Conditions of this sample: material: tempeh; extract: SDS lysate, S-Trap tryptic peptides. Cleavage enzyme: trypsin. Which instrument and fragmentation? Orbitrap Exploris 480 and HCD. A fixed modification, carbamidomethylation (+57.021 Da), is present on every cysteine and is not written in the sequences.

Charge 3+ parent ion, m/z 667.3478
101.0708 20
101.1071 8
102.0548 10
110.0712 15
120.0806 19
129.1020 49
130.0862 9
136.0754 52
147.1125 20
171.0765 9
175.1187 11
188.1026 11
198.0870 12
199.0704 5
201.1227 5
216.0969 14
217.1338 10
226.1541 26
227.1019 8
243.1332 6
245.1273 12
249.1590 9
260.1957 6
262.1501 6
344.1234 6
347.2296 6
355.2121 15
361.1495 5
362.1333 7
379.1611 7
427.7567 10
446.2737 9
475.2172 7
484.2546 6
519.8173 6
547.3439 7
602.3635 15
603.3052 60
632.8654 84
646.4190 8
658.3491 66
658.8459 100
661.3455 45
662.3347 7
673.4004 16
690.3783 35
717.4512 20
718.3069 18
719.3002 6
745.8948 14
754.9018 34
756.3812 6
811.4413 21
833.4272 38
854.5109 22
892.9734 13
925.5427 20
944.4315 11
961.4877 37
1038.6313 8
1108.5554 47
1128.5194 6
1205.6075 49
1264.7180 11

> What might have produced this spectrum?
QSYLEDPELAHAVSLSLK
Match probability: 0.99

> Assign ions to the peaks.
147.1125	y1
260.1957	y2
347.2296	y3
547.3439	y5
646.4190	y6
717.4512	y7
854.5109	y8
427.7567	y8^2+
925.5427	y9
1038.6313	y10
519.8173	y10^2+
1264.7180	y12
632.8654	y12^2+
690.3783	y13^2+
754.9018	y14^2+
811.4413	y15^2+
892.9734	y16^2+
216.0969	b2
379.1611	b3
129.1020	y1-H2O
130.0862	y1-NH3
745.8948	y14-H2O^2+
198.0870	b2-H2O
199.0704	b2-NH3
361.1495	b3-H2O
362.1333	b3-NH3
475.2172	b4-NH3
718.3069	b6-H2O
1128.5194	b10-H2O
101.0708	a1
188.1026	a2
661.3455	p-H2O^3+
201.1227	internal SL
227.1019	internal PE
243.1332	internal LE
101.1071	imm K
102.0548	imm E
110.0712	imm H
136.0754	imm Y

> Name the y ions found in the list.
y1, y2, y3, y5, y6, y7, y8, y9, y10, y12, y13, y14, y15 and y16.

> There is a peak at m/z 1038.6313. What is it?
The annotation at m/z 1038.6313 is y10, which stands for the last 10 residues (LAHAVSLSLK), charge 1+.

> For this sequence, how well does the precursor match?
Calc. m/z 667.3494, error -2.3 ppm.

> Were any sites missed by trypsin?
No missed cleavages.